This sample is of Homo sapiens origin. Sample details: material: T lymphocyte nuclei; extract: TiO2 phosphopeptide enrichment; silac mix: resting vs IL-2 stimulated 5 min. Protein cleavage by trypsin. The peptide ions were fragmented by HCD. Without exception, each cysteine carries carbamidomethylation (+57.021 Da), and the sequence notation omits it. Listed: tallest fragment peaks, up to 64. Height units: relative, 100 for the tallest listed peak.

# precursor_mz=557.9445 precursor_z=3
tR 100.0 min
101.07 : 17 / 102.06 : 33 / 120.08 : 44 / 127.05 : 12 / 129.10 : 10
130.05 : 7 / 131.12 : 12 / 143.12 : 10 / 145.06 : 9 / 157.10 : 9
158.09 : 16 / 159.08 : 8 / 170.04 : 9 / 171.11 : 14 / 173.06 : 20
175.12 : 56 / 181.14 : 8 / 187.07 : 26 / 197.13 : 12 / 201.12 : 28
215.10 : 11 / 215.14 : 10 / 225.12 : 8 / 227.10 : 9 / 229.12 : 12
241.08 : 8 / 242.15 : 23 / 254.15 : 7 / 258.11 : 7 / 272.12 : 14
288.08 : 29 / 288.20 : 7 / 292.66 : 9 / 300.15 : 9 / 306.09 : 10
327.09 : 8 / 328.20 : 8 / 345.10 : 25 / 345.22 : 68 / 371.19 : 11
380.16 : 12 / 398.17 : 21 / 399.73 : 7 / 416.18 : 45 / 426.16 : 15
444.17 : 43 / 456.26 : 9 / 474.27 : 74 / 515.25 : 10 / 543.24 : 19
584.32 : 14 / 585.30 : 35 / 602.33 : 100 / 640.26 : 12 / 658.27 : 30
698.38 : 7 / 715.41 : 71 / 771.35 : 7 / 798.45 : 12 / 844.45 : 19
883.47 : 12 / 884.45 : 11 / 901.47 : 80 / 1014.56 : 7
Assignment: N(deam)GDGVVDIGELQEGLR
Posterior probability: 99%
PTMs: deamidation on N1; Chemical formula: C69H114N20O28; Calculated mass: 1670.8111 Da; Precursor error: +0.3 ppm; Neutral mass: 1670.812 Da; Order not fixed by the main ion series: N1-G2
Interpreted peaks:
- immonium Q, 101.07
- immonium E, 102.06
- int GV-CO, 129.10
- int IG-CO, 143.12
- a2+, 145.06
- int GV, 157.10
- y1-NH3+, 158.09
- int GE-CO, 159.08
- int IG, 171.11
- b2+, 173.06
- y1+, 175.12
- int GE, 187.07
- int DI-CO, 201.12
- int VD, 215.10
- int DI, 229.12
- int LQ, 242.15
- int QE, 258.11
- int DGV, 272.12
- b3+, 288.08
- y2+, 288.20
- y5-H2O++, 292.66
- int IGE, 300.15
- b4-H2O+, 327.09
- y3-NH3+, 328.20
- b4+, 345.10
- y3+, 345.22
- int ELQ, 371.19
- a5+, 416.18
- b5-H2O+, 426.16
- b5+, 444.17
- y4-H2O+, 456.26
- y4+, 474.27
- a6+, 515.25
- b6+, 543.24
- y5-H2O+, 584.32
- y5-NH3+, 585.30
- y5+, 602.33
- b7-H2O+, 640.26
- b7+, 658.27
- y6-NH3+, 698.38
- y6+, 715.41
- b8+, 771.35
- y7+, 844.45
- y8-H2O+, 883.47
- y8-NH3+, 884.45
- y8+, 901.47
- y9+, 1014.56